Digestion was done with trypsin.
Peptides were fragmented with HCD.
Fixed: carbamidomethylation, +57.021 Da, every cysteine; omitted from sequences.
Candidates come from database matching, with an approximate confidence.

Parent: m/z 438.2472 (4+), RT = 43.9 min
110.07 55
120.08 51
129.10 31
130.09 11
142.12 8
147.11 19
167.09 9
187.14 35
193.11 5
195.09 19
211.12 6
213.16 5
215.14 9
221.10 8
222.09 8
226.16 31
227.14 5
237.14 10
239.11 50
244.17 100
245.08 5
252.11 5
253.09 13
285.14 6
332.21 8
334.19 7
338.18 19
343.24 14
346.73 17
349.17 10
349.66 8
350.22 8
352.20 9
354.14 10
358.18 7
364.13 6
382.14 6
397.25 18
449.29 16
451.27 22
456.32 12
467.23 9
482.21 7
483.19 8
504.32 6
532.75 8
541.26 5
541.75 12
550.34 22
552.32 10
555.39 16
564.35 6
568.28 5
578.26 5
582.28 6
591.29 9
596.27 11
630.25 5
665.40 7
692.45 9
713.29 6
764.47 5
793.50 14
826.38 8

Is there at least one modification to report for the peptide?
Yes, deamidation on N4.

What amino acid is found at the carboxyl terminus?
K (lysine).

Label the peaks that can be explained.
110.07 [imm H], 120.08 [imm F], 129.10 [y1-H2O], 130.09 [y1-NH3], 147.11 [y1], 187.14 [a2], 211.12 [internal TH-CO], 213.16 [internal VI], 215.14 [b2], 221.10 [internal TH-H2O], 226.16 [y2-H2O], 227.14 [y2-NH3], 237.14 [internal HV], 239.11 [internal TH], 244.17 [y2], 245.08 [internal N(deam)E], 253.09 [internal HN(deam)], 334.19 [b3-H2O], 338.18 [internal THV], 343.24 [y3], 346.73 [y6^2], 350.22 [internal HVI], 352.20 [b3], 354.14 [internal THN(deam)], 364.13 [internal HN(deam)E-H2O], 382.14 [internal HN(deam)E], 397.25 [y7^2], 449.29 [internal HVIV], 451.27 [internal ITHV], 456.32 [y4], 467.23 [b4], 483.19 [internal THN(deam)E], 504.32 [y9^2], 555.39 [y5], 578.26 [b5-H2O], 596.27 [b5], 692.45 [y6], 793.50 [y7], 826.38 [b7-H2O]

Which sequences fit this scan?
LTHN(deam)EFTITHVIVPK, 0.98

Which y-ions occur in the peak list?
y1, y2, y3, y4, y5, y6, y7 and y9.

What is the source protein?
AMSH-like protease (STAMBPL1, Q96FJ0), residues 301 to 315.

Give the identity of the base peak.
Ion y2 is the peak at m/z 244.17: the last 2 residues (PK), charge 1+.

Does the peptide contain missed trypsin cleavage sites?
Missed sites: 0.